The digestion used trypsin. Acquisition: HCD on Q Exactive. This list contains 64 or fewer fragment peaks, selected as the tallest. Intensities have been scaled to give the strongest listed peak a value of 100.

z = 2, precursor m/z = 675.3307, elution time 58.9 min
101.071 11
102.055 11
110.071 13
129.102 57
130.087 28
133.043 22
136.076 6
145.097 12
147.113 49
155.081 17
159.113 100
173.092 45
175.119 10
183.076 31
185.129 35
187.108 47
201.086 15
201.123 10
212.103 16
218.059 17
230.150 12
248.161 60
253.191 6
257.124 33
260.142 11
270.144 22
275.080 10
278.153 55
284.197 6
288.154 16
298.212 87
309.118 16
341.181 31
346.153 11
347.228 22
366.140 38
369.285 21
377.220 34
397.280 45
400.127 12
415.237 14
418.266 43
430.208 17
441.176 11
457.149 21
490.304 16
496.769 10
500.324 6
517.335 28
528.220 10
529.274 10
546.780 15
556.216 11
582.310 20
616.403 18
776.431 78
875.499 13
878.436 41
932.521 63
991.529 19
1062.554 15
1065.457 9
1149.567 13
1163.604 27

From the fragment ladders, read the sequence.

Neutral mass 1348.647 Da (precursor m/z 675.3307, 2+).

Here is the y series, read from the C-terminus and starting from water plus a proton (19.018):
y1 147.113: +128.095 = K
y2 248.161: +101.048 = T
y3 347.228: +99.067 = V
y4 418.266: +71.038 = A
y5 517.335: +99.069 = V
y6 616.403: +99.068 = V
y7 776.431: +160.028 = C(+57.02)
y8 875.499: +99.068 = V
y9 932.521: +57.022 = G
y11 1149.567: +217.046 = a gap that fits C(+57.02) + G (order open)
Taking the last y ion from MH+ leaves 200.09 = a gap that fits A + E (order open)

Sequence with mass gaps: [200.09][217.046]GVC(cam)VVAVTK.

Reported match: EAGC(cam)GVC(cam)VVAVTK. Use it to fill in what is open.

- EA: calculated 200.080, observed 200.09
- GC(cam): calculated 217.052, observed 217.046
The whole peptide comes to 1348.648 Da, against 1348.647 measured.

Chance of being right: 99%
Identified fragments: a1 (102.055), y1-18 (129.102), y1-17 (130.087), imm(C(cam)) (133.043), y1 (147.113), a2 (173.092), b2-18 (183.076), b2 (201.086), y2-18 (230.150), y2 (248.161), GC(cam)G internal (275.080), y3 (347.228), b4-18 (400.127), y4 (418.266), C(cam)VVA internal (430.208), b5-18 (457.149), y5 (517.335), y10^2 (546.780), b6-18 (556.216), y6 (616.403), y7 (776.431), y8 (875.499), y9 (932.521), y11 (1149.567)